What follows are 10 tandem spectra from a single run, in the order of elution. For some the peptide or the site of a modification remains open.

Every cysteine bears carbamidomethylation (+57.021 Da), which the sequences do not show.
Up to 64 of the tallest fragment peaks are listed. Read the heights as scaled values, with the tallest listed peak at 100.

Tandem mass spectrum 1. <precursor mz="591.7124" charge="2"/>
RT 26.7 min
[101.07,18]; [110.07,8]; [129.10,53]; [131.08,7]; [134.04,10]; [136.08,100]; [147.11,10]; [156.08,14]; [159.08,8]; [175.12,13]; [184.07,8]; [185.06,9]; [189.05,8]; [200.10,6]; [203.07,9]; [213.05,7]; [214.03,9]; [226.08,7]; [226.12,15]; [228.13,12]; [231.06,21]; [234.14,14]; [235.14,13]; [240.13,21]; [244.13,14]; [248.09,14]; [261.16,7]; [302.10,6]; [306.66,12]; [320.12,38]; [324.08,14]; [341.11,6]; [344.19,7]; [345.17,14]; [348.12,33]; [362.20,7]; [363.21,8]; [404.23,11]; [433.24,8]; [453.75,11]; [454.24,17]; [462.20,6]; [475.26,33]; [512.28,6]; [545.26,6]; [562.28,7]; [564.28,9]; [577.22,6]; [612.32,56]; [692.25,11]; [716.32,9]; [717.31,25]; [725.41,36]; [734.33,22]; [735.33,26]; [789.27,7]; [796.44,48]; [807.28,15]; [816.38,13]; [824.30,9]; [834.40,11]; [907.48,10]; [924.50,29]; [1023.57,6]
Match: KDW(diox)DDDQND (40%)
Peak assignments:
101.07 Q immonium
134.04 y1
226.12 b2-H2O
231.06 y2-NH3
244.13 b2
248.09 y2
462.20 b3
577.22 b4
692.25 b5
789.27 b6-H2O
807.28 b6

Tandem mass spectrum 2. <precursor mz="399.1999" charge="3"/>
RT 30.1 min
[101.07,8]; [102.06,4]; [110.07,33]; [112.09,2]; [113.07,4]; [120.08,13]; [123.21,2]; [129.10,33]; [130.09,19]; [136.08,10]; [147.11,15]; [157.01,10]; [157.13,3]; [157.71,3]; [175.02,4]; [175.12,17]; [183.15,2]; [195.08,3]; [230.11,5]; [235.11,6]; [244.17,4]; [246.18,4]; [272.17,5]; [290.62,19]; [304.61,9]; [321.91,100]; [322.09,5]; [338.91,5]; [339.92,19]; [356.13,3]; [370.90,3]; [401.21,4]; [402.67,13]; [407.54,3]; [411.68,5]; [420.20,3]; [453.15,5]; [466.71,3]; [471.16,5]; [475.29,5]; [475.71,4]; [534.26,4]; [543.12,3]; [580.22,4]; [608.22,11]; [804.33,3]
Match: HW(diox)DHLTQVK (90%)
Peak assignments:
101.07 Q immonium
110.07 H immonium
129.10 y1-H2O
130.09 y1-NH3
147.11 y1
246.18 y2
304.61 b4^2
356.13 b2
402.67 b6-H2O^2
411.68 b6^2
453.15 b3-H2O
466.71 b7-H2O^2
471.16 b3
475.29 y4
475.71 b7^2
580.22 a4
608.22 b4

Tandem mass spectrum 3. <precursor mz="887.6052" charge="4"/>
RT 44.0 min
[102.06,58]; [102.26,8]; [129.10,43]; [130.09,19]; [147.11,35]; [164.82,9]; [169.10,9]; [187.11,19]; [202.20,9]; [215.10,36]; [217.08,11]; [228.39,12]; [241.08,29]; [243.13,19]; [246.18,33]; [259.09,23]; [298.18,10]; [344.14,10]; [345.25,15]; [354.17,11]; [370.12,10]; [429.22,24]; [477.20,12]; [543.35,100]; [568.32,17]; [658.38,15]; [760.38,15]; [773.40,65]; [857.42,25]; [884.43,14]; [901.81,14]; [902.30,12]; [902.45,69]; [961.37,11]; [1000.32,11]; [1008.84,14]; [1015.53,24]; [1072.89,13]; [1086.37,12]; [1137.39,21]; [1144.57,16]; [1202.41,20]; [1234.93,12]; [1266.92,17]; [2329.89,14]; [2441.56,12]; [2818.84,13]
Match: VDEEDSDEESHHDEM(ox)SEQEEELEDDPTVVK via the M+1 peak (85%)
Peak assignments:
102.06 E immonium
129.10 y1-H2O
130.09 y1-NH3
147.11 y1
187.11 a2
215.10 b2
217.08 internal ES
241.08 internal EE-H2O
243.13 internal EL
246.18 y2
259.09 internal EE
298.18 internal PTV
344.14 b3
345.25 y3
543.35 y5
658.38 y6
773.40 y7
884.43 y8-H2O
902.45 y8
1008.84 b17^2
1015.53 y9
1072.89 b18^2
1137.39 b19^2
1144.57 y10

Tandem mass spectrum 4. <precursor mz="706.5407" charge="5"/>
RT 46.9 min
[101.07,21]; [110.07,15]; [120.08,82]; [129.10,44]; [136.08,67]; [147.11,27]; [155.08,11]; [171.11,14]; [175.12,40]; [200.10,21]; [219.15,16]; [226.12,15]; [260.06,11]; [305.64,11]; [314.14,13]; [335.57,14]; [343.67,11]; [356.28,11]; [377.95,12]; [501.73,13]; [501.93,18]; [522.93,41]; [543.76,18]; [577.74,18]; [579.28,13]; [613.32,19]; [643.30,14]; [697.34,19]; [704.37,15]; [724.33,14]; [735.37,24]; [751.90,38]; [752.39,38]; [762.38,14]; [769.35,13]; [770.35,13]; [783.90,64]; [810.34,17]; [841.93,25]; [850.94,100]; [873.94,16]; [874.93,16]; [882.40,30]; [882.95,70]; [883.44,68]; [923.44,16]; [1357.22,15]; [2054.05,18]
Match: LSSAHNGGSAFGAAGYGGAQPTPPM(ox)PTRPVSFHER via the M+3 peak (85%)
Peak assignments:
101.07 Q immonium
110.07 H immonium
120.08 F immonium
136.08 Y immonium
175.12 y1
200.10 internal AQ
226.12 internal QP
314.14 internal GGAQ
522.93 y13^3
543.76 b12^2
579.28 b13^2
613.32 y10^2
643.30 b15^2
724.33 b8
735.37 y12^2
751.90 y13-CH4SO^2
752.39 y13-CH4SO^2 M+1
783.90 y13^2
850.94 y15-CH4SO^2
873.94 y15-H2O^2
882.40 b10
882.95 y15^2

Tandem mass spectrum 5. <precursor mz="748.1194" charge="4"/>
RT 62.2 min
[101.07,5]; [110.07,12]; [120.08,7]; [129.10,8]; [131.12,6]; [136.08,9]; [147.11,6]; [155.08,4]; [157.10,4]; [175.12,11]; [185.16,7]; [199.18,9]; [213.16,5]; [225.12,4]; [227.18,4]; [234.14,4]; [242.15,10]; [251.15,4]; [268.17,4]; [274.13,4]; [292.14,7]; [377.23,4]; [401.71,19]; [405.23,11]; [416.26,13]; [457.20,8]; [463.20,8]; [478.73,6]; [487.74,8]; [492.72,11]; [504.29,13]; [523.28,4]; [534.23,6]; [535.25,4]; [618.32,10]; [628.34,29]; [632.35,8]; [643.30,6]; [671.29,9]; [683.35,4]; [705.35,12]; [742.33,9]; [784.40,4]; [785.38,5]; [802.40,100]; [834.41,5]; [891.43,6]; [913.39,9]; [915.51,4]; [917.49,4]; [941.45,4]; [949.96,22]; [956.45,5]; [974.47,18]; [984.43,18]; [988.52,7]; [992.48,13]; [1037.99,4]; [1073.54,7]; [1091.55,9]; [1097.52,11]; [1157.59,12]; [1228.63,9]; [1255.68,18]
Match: GPHLVQSDGTVPFW(diox)AHAGNAIPSSDQIR (85%)
Peak assignments:
101.07 Q immonium
110.07 H immonium
120.08 F immonium
155.08 b2
175.12 y1
185.16 internal LV-CO
213.16 internal LV
242.15 internal QI
251.15 internal HL
274.13 b3-H2O
292.14 b3
377.23 a4
401.71 y7^2
405.23 b4
416.26 y3
463.20 internal PFW(diox)
487.74 b10-H2O^2
504.29 b5
618.32 y5
632.35 b6
671.29 internal PFW(diox)AH
683.35 y13^2
705.35 y6
742.33 internal PFW(diox)AHA
784.40 y7-H2O
785.38 y7-NH3
802.40 y7
834.41 b8
891.43 b9
941.45 y17-NH3^2
949.96 y17^2
974.47 b10-H2O
992.48 b10
1037.99 b20^2
1073.54 b11-H2O
1091.55 b11
1157.59 y11
1228.63 y12

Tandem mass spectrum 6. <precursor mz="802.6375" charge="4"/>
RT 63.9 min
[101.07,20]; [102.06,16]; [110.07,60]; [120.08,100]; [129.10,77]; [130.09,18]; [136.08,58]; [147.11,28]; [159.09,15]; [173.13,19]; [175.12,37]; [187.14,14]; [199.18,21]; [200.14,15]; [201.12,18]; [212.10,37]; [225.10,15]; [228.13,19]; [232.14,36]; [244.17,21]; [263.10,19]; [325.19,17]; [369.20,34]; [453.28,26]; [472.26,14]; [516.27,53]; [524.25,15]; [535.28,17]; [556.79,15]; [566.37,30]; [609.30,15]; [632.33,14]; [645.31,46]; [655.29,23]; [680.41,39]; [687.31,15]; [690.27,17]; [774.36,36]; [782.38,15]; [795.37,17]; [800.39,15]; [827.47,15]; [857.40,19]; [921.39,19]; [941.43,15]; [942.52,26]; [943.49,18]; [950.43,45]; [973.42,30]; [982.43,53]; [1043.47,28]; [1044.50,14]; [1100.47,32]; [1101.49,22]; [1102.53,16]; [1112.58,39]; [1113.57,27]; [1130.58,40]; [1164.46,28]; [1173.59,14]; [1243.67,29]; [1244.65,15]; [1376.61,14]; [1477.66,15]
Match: KPNIINFDTSLPTSHTYLGADM(ox)EEFHGR via the M+1 peak (99%)
Peak assignments:
102.06 E immonium
110.07 H immonium
120.08 F immonium
136.08 Y immonium
173.13 internal SL-CO
175.12 y1
200.14 internal NI-CO
201.12 internal SL
212.10 internal PN
225.10 internal SH
228.13 internal NI
232.14 y2
263.10 internal FD
325.19 internal PNI
369.20 y3
453.28 b4
516.27 y4
524.25 internal PTSHT
556.79 b10-H2O^2
566.37 b5
645.31 y5
655.29 y17^3
680.41 b6
687.31 internal PTSHTY
774.36 y6
827.47 b7
921.39 y7
942.52 b8
950.43 y17-CH4SO^2
973.42 y17-H2O^2
982.43 y17^2
1100.47 y10-CH4SO
1112.58 b10-H2O
1113.57 b10-NH3
1130.58 b10
1164.46 y10
1243.67 b11

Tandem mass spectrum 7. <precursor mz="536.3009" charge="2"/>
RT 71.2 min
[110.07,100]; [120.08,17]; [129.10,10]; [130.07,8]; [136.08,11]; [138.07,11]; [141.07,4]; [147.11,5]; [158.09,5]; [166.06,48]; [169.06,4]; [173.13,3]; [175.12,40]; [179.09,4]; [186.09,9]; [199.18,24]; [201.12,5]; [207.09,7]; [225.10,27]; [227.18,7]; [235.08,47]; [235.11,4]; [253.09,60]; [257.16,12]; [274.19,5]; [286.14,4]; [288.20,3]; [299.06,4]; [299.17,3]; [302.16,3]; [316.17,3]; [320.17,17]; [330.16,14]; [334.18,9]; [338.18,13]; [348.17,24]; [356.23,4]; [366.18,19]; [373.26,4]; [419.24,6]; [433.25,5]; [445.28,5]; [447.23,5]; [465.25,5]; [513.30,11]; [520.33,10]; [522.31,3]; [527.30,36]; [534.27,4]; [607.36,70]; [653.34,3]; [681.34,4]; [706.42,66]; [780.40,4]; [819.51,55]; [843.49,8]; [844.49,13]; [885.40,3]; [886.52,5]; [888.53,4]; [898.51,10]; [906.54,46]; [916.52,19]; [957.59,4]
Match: (fo)-HSLVSFVVR (90%)
Peak assignments:
110.07 H immonium
120.08 F immonium
138.07 a1
158.09 y1-NH3
166.06 b1
173.13 internal SL-CO
175.12 y1
201.12 internal SL
225.10 a2
235.08 b2-H2O
235.11 internal SF
253.09 b2
257.16 y2-NH3
274.19 y2
316.17 internal VSF-H2O
334.18 internal VSF
338.18 a3
348.17 b3-H2O
356.23 y3-NH3
366.18 b3
373.26 y3
433.25 internal VSFV
447.23 b4-H2O
465.25 b4
520.33 y4
527.30 precursor-H2O^2
534.27 b5-H2O
607.36 y5
681.34 b6-H2O
706.42 y6
780.40 b7-H2O
819.51 y7
888.53 y8-H2O
906.54 y8

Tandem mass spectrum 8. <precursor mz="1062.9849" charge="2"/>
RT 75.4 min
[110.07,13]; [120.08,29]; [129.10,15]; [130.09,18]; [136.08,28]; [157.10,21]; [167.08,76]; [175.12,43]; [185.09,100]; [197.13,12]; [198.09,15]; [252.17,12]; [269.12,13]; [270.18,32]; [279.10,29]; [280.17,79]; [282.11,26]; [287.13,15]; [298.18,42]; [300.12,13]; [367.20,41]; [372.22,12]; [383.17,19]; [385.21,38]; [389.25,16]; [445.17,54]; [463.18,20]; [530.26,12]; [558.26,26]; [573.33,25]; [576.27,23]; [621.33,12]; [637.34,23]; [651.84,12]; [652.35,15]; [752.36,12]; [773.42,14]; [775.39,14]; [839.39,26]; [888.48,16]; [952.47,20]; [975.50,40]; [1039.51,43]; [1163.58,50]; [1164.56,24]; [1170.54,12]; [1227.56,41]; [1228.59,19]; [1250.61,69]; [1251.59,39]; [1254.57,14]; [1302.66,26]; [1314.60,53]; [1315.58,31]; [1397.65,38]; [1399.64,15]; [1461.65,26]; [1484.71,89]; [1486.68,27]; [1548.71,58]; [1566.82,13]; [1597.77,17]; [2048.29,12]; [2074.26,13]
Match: YDPSISFSGMSLSDTM(ox)TLR via the M+1 peak (99%)
Peak assignments:
120.08 F immonium
136.08 Y immonium
175.12 y1
279.10 b2
280.17 internal PSI-H2O
282.11 internal DPS-H2O
298.18 internal PSI
300.12 internal DPS
372.22 y3-NH3
385.21 internal PSIS
389.25 y3
445.17 b4-H2O
463.18 b4
558.26 b5-H2O
576.27 b5
637.34 y5
752.36 y6
775.39 y7-CH4SO
839.39 y7
888.48 y8-CH4SO
952.47 y8
975.50 y9-CH4SO
1039.51 y9
1163.58 y11-CH4SO
1170.54 y10
1227.56 y11
1314.60 y12
1461.65 y13
1484.71 y14-CH4SO
1548.71 y14

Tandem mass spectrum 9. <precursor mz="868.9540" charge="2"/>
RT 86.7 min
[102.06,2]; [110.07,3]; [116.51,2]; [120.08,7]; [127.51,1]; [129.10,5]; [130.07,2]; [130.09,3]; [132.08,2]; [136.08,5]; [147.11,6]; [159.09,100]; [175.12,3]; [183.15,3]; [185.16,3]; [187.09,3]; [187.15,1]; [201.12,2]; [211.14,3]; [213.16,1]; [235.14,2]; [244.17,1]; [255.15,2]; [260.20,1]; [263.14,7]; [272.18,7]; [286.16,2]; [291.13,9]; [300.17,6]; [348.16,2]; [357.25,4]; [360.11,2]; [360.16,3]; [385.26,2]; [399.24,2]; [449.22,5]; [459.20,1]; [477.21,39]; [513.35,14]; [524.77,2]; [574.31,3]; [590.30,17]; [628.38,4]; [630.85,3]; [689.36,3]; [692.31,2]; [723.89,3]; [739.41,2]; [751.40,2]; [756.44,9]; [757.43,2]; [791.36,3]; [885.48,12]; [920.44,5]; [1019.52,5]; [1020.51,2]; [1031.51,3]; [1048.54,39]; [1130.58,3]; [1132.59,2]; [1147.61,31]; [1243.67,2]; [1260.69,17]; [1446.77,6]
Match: (fo)-YVWLVYEQDRPLK (90%)
Peak assignments:
102.06 E immonium
129.10 y1-H2O
130.09 y1-NH3
136.08 Y immonium
147.11 y1
159.09 W immonium
183.15 internal PL-CO
185.16 internal LV-CO
211.14 internal PL
213.16 internal LV
260.20 y2
263.14 a2
272.18 internal WL-CO
286.16 internal VW
291.13 b2
300.17 internal WL
357.25 y3
399.24 internal VWL
449.22 a3
459.20 b3-H2O
477.21 b3
513.35 y4
524.77 y8^2
574.31 y9^2
590.30 b4
628.38 y5
630.85 y10^2
689.36 b5
723.89 y11^2
739.41 y6-NH3
756.44 y6
885.48 y7
1031.51 y8-NH3
1048.54 y8
1130.58 y9-NH3
1147.61 y9
1243.67 y10-NH3
1260.69 y10
1446.77 y11

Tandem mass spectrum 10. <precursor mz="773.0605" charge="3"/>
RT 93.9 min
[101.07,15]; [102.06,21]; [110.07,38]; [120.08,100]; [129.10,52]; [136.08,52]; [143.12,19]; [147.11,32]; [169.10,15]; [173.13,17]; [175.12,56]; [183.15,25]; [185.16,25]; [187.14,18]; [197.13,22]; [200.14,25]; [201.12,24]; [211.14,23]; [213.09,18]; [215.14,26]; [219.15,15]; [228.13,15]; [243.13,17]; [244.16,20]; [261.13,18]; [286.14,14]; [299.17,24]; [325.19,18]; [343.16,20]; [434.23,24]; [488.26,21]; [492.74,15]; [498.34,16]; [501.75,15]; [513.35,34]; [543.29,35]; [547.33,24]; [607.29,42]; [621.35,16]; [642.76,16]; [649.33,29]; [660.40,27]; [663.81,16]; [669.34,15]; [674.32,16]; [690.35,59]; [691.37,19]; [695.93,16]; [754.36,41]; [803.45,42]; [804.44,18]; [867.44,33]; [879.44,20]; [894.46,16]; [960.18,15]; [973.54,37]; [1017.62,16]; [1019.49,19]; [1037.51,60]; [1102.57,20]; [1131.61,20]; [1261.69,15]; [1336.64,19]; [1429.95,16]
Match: HQGVNITETGLEGLLFGM(ox)LDR via the M+1 peak (90%)
Peak assignments:
101.07 Q immonium
102.06 E immonium
110.07 H immonium
120.08 F immonium
175.12 y1
543.29 y5-CH4SO
607.29 y5
621.35 a6
649.33 b6
690.35 y6-CH4SO
754.36 y6
803.45 y7-CH4SO
867.44 y7
879.44 b8
973.54 y9-CH4SO
1019.49 b10-H2O
1037.51 b10
1336.64 b13

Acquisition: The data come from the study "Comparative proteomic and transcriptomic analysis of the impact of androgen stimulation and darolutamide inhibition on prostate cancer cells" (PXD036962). Organism of origin: Homo sapiens. Conditions of this sample: strain: VCaP; material: prostate cancer cell line. The peptides come from proteins digested with trypsin. Fragmentation by HCD; spectra measured on Q Exactive Plus.